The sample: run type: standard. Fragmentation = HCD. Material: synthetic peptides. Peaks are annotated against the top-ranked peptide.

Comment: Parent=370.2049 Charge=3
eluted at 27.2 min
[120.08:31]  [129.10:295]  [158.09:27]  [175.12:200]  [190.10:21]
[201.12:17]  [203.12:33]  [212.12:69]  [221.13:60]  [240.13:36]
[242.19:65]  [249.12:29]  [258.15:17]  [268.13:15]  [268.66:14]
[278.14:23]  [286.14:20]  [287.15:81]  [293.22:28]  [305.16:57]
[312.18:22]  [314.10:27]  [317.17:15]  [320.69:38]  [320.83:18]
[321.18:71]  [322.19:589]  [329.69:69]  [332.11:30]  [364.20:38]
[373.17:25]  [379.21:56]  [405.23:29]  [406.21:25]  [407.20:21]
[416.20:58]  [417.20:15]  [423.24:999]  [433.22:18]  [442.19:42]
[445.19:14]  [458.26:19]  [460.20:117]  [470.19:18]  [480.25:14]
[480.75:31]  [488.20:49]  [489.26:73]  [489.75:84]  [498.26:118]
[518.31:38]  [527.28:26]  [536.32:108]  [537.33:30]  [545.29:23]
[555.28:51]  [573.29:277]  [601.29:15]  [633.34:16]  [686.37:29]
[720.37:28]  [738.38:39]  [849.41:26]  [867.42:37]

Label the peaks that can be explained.
120.08: imm F; 158.09: y1-NH3+; 175.12: y1+; 203.12: y3-H2O++; 212.12: y3++; 221.13: TF-CO internal; 240.13: KE-H2O internal; 242.19: b2+; 249.12: TF internal; 258.15: KE internal; 268.66: y4++; 278.14: b5-H2O++; 287.15: b5++; 305.16: y2-NH3+; 314.10: ESD-H2O internal; 317.17: y5-H2O++; 322.19: y2+; 332.11: ESD internal; 364.20: precursor-H2O+++; 405.23: y3-H2O+; 406.21: y3-NH3+; 417.20: SDLT internal; 423.24: y3+; 445.19: ESDL internal; 458.26: b4+; 460.20: KESD internal; 489.26: y8-H2O++; 489.75: y8-NH3++; 498.26: y8++; 518.31: y4-H2O+; 536.32: y4+; 545.29: a5+; 555.28: b5-H2O+; 573.29: b5+; 633.34: y5-H2O+; 686.37: b6+; 720.37: y6-H2O+; 738.38: y6+; 849.41: y7-H2O+; 867.42: y7+

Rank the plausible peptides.
IKESDLTFR (prob. 0.99)

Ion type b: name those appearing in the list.
b2, b4, b5 and b6.

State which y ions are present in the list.
y1, y2, y3, y4, y6, y7 and y8.

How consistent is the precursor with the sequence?
The calculated m/z comes out at 370.2048, for an error of +0.4 ppm.

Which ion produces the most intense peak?
That peak, m/z 423.24, is y3+: the last 3 residues (TFR), charge 1+.